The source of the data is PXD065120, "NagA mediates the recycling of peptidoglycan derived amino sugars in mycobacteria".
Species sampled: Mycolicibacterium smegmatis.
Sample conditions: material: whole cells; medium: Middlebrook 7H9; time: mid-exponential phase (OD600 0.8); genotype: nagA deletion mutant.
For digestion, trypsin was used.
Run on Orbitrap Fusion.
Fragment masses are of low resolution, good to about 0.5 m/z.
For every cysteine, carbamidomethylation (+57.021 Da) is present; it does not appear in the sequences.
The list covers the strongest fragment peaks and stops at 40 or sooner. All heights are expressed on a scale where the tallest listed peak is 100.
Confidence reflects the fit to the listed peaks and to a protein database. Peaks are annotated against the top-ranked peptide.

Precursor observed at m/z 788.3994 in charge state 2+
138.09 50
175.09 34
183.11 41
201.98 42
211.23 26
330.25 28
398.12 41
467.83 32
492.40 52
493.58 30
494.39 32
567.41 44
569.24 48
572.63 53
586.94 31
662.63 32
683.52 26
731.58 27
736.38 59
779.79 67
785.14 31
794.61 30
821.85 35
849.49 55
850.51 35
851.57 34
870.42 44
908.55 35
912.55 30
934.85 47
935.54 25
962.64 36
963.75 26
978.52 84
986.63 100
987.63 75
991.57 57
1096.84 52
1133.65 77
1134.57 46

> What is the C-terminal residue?
Arginine, i.e. R.

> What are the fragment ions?
175.09: y1, 492.40: y4, 736.38: y6, 849.49: y7, 986.63: y8, 1133.65: y9, 567.41: y9^2+, 330.25: b4, 779.79: precursor-H2O^2+, 850.51: y7 iso1, 987.63: y8 iso1, 1134.57: y9 iso1

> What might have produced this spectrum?
AGSNLFHIEDFVAR (0.99)

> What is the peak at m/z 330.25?
At m/z 330.25 the ion is b4, which denotes the first 4 residues (AGSN), charge 1+.

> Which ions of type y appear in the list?
y1, y4, y6, y7, y8 and y9.

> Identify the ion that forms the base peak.
The peak at m/z 986.63 is the ion y8, which here means the last 8 residues (HIEDFVAR), charge 1+.